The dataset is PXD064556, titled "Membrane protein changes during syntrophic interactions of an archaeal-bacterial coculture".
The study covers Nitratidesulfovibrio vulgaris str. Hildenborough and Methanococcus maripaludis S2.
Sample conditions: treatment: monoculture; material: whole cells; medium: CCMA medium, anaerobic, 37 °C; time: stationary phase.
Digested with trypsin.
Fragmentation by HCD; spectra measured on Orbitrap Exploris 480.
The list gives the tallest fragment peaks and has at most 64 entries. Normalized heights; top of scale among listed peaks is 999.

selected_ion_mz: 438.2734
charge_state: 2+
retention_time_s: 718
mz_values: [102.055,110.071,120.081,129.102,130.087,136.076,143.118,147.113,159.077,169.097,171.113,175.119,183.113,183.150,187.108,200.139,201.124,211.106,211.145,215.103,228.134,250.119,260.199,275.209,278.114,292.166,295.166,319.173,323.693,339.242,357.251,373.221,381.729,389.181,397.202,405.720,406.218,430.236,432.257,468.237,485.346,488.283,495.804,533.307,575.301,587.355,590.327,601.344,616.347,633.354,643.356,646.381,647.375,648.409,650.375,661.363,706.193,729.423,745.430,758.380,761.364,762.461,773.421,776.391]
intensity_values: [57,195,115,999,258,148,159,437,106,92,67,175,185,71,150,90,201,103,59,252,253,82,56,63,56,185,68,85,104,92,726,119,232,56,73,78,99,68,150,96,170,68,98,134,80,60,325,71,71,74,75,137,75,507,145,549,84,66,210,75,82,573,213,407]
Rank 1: LNYKPLK
Match confidence: 99%
Modifications: none
Elemental formula: C42H70N10O10
Mass error: +5.3 ppm
Bond coverage: 6 of 6
Measured neutral mass: 874.532 Da
Peak annotations:
129.102 → y1-H2O+
130.087 → y1-NH3+
136.076 → Y immonium
147.113 → y1+
200.139 → a2+
211.106 → b2-NH3+
228.134 → b2+
260.199 → y2+
339.242 → y3-H2O+
357.251 → y3+
373.221 → y6-NH3++
381.729 → y6++
485.346 → y4+
616.347 → b5+
648.409 → y5+
745.430 → y6-NH3+